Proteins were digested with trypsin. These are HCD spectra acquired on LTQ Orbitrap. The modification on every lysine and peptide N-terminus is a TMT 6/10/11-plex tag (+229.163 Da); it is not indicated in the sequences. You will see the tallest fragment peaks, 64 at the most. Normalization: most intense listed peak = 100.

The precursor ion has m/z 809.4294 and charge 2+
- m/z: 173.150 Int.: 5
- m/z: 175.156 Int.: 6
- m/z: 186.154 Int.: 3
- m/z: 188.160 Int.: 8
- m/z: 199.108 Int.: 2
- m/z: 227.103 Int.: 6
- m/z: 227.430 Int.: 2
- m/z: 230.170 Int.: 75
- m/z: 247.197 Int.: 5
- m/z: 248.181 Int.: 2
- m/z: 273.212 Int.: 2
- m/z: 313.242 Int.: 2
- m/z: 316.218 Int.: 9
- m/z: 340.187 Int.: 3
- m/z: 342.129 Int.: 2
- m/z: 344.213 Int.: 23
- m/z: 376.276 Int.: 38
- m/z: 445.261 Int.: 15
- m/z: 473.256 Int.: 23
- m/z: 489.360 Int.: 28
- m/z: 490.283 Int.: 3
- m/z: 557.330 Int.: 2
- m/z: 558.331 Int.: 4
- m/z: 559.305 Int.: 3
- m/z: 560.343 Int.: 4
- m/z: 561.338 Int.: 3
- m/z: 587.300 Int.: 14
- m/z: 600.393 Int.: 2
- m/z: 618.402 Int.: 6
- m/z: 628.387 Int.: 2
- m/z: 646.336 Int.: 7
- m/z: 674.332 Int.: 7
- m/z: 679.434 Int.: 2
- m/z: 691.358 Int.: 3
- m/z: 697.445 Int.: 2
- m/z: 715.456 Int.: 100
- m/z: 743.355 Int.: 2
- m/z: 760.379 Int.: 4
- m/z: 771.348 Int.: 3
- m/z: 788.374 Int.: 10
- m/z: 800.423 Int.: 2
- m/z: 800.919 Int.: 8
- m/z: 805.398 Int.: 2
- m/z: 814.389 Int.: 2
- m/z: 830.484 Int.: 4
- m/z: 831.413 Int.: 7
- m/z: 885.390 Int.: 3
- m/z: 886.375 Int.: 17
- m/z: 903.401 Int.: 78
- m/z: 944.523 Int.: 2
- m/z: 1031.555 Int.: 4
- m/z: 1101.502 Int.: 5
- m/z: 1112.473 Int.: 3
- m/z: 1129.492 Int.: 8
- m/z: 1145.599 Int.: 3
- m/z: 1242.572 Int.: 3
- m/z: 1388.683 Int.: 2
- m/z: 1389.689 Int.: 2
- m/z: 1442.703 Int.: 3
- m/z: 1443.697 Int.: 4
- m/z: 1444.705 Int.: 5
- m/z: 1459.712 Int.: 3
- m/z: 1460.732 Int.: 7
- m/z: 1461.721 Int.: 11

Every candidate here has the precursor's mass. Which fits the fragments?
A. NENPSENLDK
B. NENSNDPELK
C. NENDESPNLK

Answer: B
Matches (b and y ions) = 7 for A, 16 for B and 9 for C.

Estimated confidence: near certain
Peak labels: {"int PE-CO": 199.108, "int PE": 227.103, "whole tag": 230.170, "a1": 316.218, "int PEL": 340.187, "int DPE": 342.129, "b1": 344.213, "y1": 376.276, "a2": 445.261, "b2": 473.256, "y2": 489.360, "a3": 559.305, "b3": 587.300, "y3-H2O": 600.393, "y3": 618.402, "a4": 646.336, "b4": 674.332, "y4-H2O": 697.445, "y4": 715.456, "a5": 760.379, "b5-NH3": 771.348, "b5": 788.374, "p-H2O^2+": 800.423, "p-NH3^2+": 800.919, "y5": 830.484, "b6-H2O": 885.390, "b6-NH3": 886.375, "b6": 903.401, "y6": 944.523, "y7": 1031.555, "a8": 1101.502, "b8-NH3": 1112.473, "b8": 1129.492, "y8": 1145.599, "b9": 1242.572}